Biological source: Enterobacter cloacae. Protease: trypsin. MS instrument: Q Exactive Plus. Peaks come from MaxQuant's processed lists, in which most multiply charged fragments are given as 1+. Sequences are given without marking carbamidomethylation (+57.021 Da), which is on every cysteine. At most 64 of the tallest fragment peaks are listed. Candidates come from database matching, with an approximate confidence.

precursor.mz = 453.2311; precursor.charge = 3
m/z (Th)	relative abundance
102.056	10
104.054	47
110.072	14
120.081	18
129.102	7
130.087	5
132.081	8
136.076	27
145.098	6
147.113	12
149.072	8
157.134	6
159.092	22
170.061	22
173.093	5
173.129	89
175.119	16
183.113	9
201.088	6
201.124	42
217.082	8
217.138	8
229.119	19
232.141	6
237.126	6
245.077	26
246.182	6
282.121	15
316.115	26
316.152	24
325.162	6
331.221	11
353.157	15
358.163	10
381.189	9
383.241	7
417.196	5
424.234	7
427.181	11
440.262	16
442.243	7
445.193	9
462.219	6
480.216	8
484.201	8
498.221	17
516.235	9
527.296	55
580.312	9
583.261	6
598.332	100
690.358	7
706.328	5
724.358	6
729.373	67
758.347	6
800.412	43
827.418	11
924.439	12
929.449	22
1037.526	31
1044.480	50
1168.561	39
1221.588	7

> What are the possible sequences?
1. ISLDEAMASGHVK (99%)

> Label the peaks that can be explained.
147.113 [y1], 246.182 [y2], 383.241 [y3], 440.262 [y4], 527.296 [y5], 598.332 [y6], 729.373 [y7], 800.412 [y8], 929.449 [y9], 1044.480 [y10], 201.124 [b2], 129.102 [y1-18], 130.087 [y1-17], 183.113 [b2-18], 173.129 [a2], 173.093 [internal EA-28], 201.088 [internal EA], 217.082 [internal DE-28], 229.119 [internal LD], 245.077 [internal DE], 282.121 [internal SGH], 316.115 [internal DEA], 316.152 [internal SLD], 353.157 [internal ASGH], 358.163 [internal LDE], 381.189 [internal SGHV], 445.193 [internal SLDE], 102.056 [immonium E], 104.054 [immonium M], 110.072 [immonium H]

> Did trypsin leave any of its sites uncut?
None present.

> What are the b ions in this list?
b2.

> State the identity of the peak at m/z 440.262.
It is y4 at m/z 440.262: the last 4 residues (GHVK), charge 1+.